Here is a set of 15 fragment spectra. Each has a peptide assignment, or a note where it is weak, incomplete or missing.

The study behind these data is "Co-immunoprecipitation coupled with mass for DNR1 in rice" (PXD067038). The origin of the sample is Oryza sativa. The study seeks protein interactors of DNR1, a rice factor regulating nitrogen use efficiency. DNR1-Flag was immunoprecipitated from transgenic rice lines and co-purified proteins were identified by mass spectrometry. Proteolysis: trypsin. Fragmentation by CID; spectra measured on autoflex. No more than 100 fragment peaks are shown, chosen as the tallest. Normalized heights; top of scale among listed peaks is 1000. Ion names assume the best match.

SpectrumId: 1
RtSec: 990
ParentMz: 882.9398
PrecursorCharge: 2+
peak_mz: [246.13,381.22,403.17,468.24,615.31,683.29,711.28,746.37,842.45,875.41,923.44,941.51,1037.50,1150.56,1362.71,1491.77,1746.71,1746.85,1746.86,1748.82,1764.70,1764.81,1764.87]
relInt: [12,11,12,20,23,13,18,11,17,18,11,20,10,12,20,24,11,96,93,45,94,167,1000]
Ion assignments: {"1764.87": "prec", "1491.77": "y13", "615.31": "y5", "468.24": "y4", "941.51": "y8", "1362.71": "y12", "711.28": "b6", "842.45": "y7", "683.29": "a6", "246.13": "a2", "403.17": "b3", "1150.56": "b10", "923.44": "b8", "381.22": "y3", "746.37": "y13(2+)", "1037.50": "b9"}
Ranking:
* C(cam)LEGNHIVNLFSFSK (prob. 0.90)

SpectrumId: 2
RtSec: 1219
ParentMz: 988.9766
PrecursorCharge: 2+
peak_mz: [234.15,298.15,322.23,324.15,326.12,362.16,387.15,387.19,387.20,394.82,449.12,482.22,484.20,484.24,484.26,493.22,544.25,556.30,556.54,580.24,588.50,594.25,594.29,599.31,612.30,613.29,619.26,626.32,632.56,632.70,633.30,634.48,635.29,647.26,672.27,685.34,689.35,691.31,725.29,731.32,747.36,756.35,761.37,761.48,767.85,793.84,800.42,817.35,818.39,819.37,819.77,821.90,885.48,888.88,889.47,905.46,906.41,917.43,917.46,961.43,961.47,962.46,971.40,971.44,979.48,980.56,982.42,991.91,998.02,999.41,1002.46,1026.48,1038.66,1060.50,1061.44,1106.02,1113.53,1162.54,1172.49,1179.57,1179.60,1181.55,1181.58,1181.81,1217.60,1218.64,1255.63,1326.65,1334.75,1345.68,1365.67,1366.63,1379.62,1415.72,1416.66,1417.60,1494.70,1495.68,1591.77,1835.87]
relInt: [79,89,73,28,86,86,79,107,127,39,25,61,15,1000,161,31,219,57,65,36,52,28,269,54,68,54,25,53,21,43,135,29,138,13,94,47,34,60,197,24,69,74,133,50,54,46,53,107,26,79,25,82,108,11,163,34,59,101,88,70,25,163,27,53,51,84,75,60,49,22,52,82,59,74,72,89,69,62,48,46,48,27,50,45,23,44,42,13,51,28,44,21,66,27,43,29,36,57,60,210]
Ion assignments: {"484.24": "y5", "594.29": "y6-H2O", "544.25": "b5-H2O", "633.30": "b6", "387.19": "y4", "917.43": "b9", "1060.50": "y9", "961.43": "y8", "612.30": "y6", "1162.54": "b11-NH3", "1179.57": "b11", "1365.67": "b12", "1415.72": "y13", "818.39": "b8", "1326.65": "y12-H2O"}
Ranking:
* DVM(ox)SLAQGVVYWQPPEAA (prob. 0.99)

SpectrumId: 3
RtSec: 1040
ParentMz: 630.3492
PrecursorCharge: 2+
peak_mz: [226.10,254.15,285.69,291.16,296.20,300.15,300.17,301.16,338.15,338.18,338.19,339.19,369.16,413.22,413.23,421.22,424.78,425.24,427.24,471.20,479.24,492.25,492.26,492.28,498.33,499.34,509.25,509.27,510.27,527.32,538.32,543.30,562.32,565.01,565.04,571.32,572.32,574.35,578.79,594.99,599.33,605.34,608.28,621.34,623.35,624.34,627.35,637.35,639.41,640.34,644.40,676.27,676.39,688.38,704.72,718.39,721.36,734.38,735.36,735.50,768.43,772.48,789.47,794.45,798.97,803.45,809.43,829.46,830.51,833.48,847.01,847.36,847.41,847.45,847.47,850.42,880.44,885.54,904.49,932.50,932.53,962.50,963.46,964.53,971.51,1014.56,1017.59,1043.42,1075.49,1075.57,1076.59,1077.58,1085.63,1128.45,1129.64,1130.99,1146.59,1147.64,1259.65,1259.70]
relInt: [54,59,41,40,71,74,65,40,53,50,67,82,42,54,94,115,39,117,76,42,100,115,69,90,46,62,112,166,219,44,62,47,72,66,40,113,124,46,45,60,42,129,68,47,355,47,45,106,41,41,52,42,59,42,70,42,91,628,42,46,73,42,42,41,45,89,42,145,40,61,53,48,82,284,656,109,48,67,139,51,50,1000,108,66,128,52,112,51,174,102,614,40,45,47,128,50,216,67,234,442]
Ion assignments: none
Ranking: none found

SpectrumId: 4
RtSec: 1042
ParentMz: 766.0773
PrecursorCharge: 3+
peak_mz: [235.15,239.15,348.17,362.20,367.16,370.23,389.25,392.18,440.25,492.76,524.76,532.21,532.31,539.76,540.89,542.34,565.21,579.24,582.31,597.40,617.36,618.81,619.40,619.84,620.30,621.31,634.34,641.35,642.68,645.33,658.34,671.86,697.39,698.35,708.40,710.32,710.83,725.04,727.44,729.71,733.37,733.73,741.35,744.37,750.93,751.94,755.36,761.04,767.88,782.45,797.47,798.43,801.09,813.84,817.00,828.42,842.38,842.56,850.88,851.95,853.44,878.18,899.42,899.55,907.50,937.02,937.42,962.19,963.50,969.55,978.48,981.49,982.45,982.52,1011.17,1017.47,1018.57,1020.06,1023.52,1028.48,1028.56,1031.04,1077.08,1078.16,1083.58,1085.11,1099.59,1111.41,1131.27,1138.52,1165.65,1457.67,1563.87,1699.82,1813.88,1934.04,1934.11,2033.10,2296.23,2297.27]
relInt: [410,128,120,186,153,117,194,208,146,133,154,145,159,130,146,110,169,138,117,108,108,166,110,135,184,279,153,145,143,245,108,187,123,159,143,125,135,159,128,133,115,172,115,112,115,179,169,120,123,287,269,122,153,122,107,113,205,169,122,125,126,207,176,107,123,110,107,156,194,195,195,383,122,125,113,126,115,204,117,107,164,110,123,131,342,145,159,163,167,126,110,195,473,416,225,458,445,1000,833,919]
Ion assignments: none
Ranking: unknown

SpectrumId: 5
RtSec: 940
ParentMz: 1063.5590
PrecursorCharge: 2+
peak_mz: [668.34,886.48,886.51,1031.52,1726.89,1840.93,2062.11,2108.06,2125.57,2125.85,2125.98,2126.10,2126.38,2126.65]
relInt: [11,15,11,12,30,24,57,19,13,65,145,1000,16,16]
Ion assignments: {"2126.10": "prec", "1726.89": "y16", "1840.93": "y17", "886.48": "y7", "668.34": "b7"}
Ranking:
* SVVNPGNPSGAFIPKPM(ox)LER (prob. 0.60)
* anything else (prob. 0.40)

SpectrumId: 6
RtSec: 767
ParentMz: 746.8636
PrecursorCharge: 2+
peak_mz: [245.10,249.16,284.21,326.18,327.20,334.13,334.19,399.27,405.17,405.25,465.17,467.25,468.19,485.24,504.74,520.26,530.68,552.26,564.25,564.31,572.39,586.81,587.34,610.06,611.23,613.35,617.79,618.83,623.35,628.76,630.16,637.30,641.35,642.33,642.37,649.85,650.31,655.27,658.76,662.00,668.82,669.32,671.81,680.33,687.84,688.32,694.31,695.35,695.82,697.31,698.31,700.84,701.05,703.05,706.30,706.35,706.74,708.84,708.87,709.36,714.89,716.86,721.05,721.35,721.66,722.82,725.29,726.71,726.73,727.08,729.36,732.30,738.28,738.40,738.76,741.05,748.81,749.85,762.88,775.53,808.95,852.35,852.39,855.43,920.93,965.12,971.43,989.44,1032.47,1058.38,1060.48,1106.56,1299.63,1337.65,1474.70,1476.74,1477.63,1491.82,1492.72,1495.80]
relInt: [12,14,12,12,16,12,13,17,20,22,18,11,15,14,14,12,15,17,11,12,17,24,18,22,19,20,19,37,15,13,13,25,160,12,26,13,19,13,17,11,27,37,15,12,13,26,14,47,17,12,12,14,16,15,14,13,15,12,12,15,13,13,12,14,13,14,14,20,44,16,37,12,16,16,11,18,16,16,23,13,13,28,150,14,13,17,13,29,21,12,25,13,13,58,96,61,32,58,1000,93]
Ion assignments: {"1492.72": "prec", "641.35": "b6", "852.39": "y8", "1337.65": "b13", "669.32": "b13(2+)", "989.44": "y9", "668.82": "y12(2+)", "688.32": "y13-H2O(2+)", "1060.48": "y10", "613.35": "a6", "738.40": "b7", "971.43": "y9-H2O", "326.18": "y3"}
Ranking:
* VGYIAHPNEADGLH (prob. 0.99)

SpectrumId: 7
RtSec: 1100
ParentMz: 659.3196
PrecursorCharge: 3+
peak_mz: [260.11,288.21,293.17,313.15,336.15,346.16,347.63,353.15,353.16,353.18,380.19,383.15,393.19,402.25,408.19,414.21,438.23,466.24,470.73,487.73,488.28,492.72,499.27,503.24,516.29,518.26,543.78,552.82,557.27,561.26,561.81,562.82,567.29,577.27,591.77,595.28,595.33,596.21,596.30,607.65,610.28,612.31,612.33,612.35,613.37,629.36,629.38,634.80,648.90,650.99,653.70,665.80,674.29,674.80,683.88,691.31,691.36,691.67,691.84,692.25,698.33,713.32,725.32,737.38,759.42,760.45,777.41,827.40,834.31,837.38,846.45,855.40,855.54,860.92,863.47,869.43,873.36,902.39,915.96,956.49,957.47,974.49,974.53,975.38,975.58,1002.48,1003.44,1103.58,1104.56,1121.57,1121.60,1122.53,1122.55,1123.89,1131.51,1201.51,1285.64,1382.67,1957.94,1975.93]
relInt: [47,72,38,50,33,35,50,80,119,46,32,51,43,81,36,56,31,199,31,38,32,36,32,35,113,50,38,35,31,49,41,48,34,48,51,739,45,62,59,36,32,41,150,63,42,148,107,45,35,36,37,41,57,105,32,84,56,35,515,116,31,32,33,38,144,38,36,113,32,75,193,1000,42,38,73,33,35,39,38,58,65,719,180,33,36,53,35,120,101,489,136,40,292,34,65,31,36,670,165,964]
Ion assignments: {"855.40": "b7", "595.28": "b5", "974.49": "y8", "1121.57": "y9", "466.24": "b4", "846.45": "y7-NH3", "759.42": "y6-NH3", "1103.58": "y9-H2O", "516.29": "y4", "629.38": "y5", "1104.56": "y9-NH3", "402.25": "y3", "353.15": "b3", "837.38": "b7-H2O", "863.47": "y7", "288.21": "y2", "957.47": "y8-NH3", "612.35": "y5-NH3", "956.49": "y8-H2O", "691.36": "y11(2+)", "1002.48": "b8", "591.77": "b10-H2O(2+)", "577.27": "b5-H2O", "665.80": "b11-NH3(2+)", "860.92": "y14-NH3(2+)", "492.72": "b8-H2O(2+)", "408.19": "internal-PYF", "567.29": "a5", "869.43": "y14(2+)", "499.27": "y4-NH3"}
Ranking:
* THNLEPYFE(-h2o)SFINNLR (prob. 0.70)
* THNLEPYFES(-h2o)FINNLR (prob. 0.20)
Same sequence; the site is what is uncertain.

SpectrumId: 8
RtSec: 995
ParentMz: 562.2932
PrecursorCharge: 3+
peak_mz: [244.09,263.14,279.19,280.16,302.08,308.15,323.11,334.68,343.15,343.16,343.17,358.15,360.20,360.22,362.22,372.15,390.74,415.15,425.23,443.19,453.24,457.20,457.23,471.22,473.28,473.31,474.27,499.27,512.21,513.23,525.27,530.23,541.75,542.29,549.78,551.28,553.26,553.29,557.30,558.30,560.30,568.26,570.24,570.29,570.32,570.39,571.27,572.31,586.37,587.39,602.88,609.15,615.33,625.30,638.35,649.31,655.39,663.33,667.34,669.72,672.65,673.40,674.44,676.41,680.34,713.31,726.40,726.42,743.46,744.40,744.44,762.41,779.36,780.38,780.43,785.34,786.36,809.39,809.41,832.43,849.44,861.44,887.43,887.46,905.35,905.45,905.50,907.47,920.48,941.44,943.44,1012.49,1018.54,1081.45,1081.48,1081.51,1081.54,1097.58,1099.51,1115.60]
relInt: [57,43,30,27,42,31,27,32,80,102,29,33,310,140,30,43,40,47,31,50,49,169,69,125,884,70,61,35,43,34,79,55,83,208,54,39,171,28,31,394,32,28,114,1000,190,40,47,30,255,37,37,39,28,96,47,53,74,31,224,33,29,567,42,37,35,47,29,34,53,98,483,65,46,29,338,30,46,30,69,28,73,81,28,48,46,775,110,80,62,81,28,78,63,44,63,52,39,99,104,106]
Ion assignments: none
Ranking: unknown

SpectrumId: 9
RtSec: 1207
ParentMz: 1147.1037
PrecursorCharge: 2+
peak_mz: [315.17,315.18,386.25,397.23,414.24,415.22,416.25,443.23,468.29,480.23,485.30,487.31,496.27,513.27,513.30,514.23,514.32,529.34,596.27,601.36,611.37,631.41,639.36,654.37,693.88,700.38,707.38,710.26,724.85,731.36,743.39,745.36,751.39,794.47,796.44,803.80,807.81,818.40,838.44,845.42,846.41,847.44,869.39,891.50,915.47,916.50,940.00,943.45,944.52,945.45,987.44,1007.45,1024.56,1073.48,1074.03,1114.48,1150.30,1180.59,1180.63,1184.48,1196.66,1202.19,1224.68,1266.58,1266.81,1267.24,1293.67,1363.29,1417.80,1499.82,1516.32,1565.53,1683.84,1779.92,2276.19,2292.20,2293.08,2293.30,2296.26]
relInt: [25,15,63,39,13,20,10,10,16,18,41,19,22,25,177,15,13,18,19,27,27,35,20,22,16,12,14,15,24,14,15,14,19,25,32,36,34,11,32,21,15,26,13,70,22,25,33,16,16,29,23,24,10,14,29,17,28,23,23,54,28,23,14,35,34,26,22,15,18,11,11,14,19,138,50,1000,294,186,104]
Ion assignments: {"2292.20": "prec", "513.30": "b5", "1779.92": "y14", "940.00": "y15(2+)", "796.44": "b7", "496.27": "b5-NH3", "529.34": "y4", "414.24": "b4"}
Ranking:
* VVSQVPWFGIEQEYTLLQR with an M+1 precursor (prob. 0.35)
* VVSQVPWFGIEQ(deam)EYTLLQR (prob. 0.05)
* anything else (prob. 0.60)
Deamidation and a 13C precursor both add about 1 Da.

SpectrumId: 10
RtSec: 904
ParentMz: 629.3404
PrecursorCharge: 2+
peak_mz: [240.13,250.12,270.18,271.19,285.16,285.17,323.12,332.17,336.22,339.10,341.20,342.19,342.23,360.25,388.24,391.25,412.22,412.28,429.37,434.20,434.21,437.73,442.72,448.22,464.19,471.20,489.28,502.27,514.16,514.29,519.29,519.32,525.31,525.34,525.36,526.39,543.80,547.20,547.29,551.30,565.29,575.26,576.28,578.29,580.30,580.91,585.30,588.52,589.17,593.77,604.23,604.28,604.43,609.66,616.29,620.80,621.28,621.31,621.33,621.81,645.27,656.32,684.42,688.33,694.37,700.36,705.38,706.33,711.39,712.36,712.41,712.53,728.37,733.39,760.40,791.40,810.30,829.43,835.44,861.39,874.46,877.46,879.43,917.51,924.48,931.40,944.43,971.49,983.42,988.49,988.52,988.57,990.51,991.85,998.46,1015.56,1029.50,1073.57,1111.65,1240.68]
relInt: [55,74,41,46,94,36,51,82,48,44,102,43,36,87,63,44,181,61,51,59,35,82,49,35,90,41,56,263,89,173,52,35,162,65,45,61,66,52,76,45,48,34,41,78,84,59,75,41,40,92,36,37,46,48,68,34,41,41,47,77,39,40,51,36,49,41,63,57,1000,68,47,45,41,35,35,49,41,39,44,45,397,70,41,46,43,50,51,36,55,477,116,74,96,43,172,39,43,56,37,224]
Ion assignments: {"711.39": "y5", "988.49": "y7", "874.46": "y6", "525.31": "y4", "341.20": "y2", "285.16": "internal-GIN", "437.73": "y6(2+)", "547.29": "b5", "705.38": "a6", "694.37": "y5-NH3", "565.29": "internal-WLAH(cam)", "917.51": "b8", "551.30": "y8(2+)", "270.18": "b3", "829.43": "b7-NH3", "971.49": "y7-NH3", "448.22": "internal-GINY", "733.39": "b6"}
Ranking:
* VGINYWLAH(cam)K (prob. 0.70)
* VGINYWLAHK(cam) (prob. 0.05)
* anything else (prob. 0.25)
Same sequence; the site is what is uncertain.

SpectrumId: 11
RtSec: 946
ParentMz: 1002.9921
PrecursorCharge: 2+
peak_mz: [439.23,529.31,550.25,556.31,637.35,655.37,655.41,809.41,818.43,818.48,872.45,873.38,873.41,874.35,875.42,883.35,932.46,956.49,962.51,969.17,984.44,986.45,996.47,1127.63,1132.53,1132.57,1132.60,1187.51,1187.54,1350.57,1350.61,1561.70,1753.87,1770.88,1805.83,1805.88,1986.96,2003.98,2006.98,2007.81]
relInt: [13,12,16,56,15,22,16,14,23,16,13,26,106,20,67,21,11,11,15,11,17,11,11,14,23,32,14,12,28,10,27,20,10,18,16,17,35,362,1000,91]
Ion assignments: {"873.41": "y8", "556.31": "b6", "1132.57": "b10", "1187.54": "y10", "1350.61": "y11", "818.43": "b8", "655.37": "b7", "984.44": "y9-NH3", "809.41": "y8-CH4SO", "439.23": "b5-H2O"}
Ranking:
* SLAQGVVYWQPPEAAM(ox)NK (prob. 0.60)
* anything else (prob. 0.40)

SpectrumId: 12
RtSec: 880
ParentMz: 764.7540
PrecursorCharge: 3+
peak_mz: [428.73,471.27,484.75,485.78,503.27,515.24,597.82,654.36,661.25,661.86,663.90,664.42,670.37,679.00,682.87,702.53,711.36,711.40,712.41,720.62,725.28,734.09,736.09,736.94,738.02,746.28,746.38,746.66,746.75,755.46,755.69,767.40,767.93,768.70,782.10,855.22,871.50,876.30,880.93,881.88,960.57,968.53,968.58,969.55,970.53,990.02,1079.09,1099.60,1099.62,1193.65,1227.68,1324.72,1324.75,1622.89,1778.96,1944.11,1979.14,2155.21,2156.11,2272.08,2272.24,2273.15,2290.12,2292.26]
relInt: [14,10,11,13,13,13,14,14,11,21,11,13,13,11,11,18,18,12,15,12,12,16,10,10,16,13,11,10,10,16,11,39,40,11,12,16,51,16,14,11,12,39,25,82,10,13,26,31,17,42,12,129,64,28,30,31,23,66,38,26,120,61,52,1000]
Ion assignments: {"2292.26": "prec", "1324.72": "y11", "2155.21": "y18", "871.50": "y7", "1193.65": "b10", "767.93": "b13(2+)", "968.53": "b8", "1099.60": "y9", "1622.89": "y14", "661.86": "b11(2+)", "654.36": "y11-NH3(2+)", "670.37": "b5", "485.78": "y8(2+)", "1227.68": "y10", "711.40": "b12(2+)"}
Ranking:
* HPIKH(cam)QGLPQEVLNENLLR (prob. 0.15)
* HPIK(cam)HQGLPQEVLNENLLR (prob. 0.10)
* (cam)-HPIKHQGLPQEVLNENLLR (prob. 0.05)
* anything else (prob. 0.70)
Same sequence; the site is what is uncertain.

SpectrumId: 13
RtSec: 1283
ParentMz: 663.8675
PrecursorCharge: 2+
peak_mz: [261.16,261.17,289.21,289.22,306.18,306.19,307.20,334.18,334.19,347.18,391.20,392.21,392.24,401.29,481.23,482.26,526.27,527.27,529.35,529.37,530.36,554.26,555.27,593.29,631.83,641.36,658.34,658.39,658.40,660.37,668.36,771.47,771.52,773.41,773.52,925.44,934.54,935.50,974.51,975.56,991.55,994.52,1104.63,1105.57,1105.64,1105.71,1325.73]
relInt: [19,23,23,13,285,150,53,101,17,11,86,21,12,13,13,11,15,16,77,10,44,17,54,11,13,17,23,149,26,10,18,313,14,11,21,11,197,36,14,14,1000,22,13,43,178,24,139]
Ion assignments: {"771.47": "y6", "934.54": "y7", "391.20": "b3", "401.29": "y3"}
Ranking:
* LYNYQLELLR with an M+2 precursor (prob. 0.35)
* LYNYLQELLR with an M+2 precursor (prob. 0.10)
* anything else (prob. 0.55)
The order of two neighbouring residues is in doubt.

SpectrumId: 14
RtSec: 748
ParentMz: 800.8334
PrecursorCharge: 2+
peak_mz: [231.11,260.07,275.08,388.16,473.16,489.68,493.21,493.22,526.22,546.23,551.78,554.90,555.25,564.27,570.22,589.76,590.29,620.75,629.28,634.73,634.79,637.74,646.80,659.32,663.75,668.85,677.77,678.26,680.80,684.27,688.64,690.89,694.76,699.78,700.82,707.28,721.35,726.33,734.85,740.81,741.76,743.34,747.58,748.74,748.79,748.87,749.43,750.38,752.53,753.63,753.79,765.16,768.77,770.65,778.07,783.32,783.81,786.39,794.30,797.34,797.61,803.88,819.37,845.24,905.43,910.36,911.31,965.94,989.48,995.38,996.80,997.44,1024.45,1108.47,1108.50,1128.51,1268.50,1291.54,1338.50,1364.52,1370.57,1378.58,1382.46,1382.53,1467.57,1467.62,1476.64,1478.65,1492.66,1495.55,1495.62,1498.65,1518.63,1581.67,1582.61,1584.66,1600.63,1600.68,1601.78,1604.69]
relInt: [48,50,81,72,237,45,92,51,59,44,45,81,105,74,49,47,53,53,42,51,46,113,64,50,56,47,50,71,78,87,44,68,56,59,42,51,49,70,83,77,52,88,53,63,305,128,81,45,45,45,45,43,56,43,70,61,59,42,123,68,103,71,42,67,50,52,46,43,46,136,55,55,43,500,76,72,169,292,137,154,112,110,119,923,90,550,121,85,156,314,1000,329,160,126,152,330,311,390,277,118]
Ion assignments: {"1495.62": "b13", "1382.53": "b12", "1467.62": "y13-H2O", "1108.47": "b10", "473.16": "b4", "1268.50": "b11", "1364.52": "b12-H2O", "995.38": "b9", "794.30": "b7", "493.21": "y4", "743.34": "y13(2+)", "388.16": "internal-NIC(cam)", "1128.51": "y10", "707.28": "b6", "570.22": "b5", "489.68": "b9-NH3(2+)", "546.23": "b10-NH3(2+)"}
Ranking:
* DDQNPHSSNIC(cam)NIS (prob. 0.99)

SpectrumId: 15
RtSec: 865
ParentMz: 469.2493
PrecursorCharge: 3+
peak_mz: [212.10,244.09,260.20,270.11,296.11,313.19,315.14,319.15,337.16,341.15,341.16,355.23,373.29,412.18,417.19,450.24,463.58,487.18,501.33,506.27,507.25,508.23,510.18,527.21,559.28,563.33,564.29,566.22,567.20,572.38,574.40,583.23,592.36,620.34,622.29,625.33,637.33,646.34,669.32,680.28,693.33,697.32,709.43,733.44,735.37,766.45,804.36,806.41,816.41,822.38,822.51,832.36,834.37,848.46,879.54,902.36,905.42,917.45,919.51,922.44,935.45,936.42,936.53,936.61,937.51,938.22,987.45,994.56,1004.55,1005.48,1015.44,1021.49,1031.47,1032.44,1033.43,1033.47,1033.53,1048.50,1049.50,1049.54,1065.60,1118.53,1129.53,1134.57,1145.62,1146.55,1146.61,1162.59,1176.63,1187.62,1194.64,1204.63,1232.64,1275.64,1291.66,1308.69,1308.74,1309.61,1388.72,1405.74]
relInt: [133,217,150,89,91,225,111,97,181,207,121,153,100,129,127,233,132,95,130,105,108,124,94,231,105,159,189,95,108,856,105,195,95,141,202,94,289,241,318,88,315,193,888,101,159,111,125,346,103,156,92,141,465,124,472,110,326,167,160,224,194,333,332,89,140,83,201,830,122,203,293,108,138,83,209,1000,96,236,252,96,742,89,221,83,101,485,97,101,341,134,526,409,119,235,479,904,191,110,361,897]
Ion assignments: {"1033.47": "b10", "1308.69": "y12", "1405.74": "prec", "709.43": "y6", "572.38": "y5", "994.56": "y9", "1065.60": "y10", "1194.64": "y11", "1146.55": "b11", "1291.66": "y12-NH3", "879.54": "y8", "834.37": "b8", "1176.63": "y11-H2O", "905.42": "b9", "669.32": "a7", "1015.44": "b10-H2O", "646.34": "y12-NH3(2+)", "450.24": "internal-LHAQ", "527.21": "b5", "313.19": "internal-AQL", "1129.53": "b11-NH3", "244.09": "internal-NE", "341.15": "b3", "1005.48": "a10", "697.32": "b7", "337.16": "internal-HAQ", "355.23": "internal-QLL", "260.20": "y2", "212.10": "b2", "463.58": "prec-NH3(3+)", "501.33": "y4", "412.18": "b4", "508.23": "b10-H2O(2+)", "567.20": "b6-NH3", "566.22": "b6-H2O", "510.18": "b5-NH3", "822.51": "y7", "680.28": "b7-NH3"}
Ranking:
* PNEADGLHAQLLK (prob. 0.99)